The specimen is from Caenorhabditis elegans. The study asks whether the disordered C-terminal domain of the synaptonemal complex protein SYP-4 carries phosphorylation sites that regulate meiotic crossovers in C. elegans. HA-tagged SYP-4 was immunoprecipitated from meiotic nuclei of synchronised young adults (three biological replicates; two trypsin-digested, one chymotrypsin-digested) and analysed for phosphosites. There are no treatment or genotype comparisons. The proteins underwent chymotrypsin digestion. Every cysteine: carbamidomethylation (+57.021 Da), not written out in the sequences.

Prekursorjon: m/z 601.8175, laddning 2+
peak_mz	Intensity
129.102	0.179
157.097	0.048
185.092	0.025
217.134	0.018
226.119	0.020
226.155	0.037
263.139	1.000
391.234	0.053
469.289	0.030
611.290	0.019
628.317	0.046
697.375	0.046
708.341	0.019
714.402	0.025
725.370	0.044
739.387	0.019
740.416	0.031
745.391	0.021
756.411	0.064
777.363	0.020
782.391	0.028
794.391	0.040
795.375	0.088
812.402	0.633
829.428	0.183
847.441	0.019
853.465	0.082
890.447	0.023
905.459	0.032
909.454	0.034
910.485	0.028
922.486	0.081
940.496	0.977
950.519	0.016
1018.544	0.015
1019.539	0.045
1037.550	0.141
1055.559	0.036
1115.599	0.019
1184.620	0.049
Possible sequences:
1) SPKRNNDKPF	secure
Share of listed intensity explained: 77%; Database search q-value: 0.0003; Protein: Elongation factor G, mitochondrial (gfm-1, Q9XV52); Species: Caenorhabditis elegans; Order not shown by the fragments: none
Fragment assignments: y2+ at 263.139; b8+ at 940.496; b7+ at 812.402; b9+ at 1037.550; b7-NH3+ at 795.375; b8-H2O+ at 922.486; y3+ at 391.234; a2+ at 157.097; b6+ at 697.375; b9-H2O+ at 1019.539; internal PKRNND at 725.370; b7-H2O+ at 794.391; internal PK at 226.155; b4+ at 469.289; b2+ at 185.092; y7+ at 890.447; y9+ at 1115.599; y8+ at 1018.544